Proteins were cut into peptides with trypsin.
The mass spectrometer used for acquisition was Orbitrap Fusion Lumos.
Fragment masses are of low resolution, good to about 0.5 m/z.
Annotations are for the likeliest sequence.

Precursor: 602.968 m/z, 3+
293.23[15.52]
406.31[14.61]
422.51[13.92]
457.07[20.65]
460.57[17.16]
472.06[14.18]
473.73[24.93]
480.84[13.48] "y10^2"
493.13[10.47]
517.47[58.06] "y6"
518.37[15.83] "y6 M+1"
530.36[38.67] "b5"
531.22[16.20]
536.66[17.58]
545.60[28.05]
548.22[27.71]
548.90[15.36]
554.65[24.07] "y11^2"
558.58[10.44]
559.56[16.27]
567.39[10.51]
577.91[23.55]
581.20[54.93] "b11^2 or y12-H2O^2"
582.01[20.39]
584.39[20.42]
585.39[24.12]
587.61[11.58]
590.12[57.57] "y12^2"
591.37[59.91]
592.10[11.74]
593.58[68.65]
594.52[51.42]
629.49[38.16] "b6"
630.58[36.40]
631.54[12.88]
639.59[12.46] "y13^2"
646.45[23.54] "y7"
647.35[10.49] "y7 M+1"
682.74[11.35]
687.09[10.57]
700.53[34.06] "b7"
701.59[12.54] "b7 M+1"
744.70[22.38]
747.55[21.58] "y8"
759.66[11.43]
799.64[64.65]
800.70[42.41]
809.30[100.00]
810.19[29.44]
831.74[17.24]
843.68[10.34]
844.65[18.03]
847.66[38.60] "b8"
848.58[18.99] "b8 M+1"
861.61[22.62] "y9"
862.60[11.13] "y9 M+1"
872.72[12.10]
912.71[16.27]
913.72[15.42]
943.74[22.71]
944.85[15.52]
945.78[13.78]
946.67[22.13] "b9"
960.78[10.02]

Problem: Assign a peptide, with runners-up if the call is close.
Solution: TAEDLVAFVNTEGGANAK
Confidence: 99%
Lower-ranked matches: none close

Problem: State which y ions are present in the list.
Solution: y6, y7, y8, y9, y10, y11, y12 and y13.